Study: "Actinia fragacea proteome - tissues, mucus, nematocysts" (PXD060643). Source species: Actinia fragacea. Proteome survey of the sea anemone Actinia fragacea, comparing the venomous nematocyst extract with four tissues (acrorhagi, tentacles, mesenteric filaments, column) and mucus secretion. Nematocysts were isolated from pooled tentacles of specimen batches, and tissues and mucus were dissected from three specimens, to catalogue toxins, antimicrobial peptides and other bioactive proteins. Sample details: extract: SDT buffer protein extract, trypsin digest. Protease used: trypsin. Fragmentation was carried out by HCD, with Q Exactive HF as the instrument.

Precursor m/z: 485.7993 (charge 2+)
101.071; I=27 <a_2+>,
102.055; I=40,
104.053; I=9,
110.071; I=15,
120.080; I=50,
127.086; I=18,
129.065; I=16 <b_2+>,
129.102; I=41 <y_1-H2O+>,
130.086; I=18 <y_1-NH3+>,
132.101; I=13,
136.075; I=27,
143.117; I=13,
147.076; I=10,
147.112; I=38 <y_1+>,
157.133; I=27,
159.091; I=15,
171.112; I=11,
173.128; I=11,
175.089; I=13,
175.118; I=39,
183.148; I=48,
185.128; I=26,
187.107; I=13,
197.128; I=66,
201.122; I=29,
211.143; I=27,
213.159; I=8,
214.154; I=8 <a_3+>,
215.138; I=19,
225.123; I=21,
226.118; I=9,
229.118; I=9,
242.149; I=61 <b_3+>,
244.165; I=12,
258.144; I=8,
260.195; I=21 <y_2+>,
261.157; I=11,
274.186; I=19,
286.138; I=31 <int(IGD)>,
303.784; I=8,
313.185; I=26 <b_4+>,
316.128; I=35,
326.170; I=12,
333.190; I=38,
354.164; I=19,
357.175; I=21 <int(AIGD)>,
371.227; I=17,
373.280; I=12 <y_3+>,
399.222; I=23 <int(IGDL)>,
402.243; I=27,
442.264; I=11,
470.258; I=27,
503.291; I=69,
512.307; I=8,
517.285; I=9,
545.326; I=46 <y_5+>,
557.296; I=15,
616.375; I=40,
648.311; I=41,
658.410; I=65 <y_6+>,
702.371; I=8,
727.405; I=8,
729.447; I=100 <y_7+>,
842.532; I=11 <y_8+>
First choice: GAIAIGDLIK
Posterior probability: 0.99
Modifications: none | Calculated monoisotopic mass: 969.5859 Da | Bond coverage: 7 of 9 | From protein: T-complex protein 1 subunit beta (LOC116289398, A0A6P8HHW9) | Neutral mass: 969.584 Da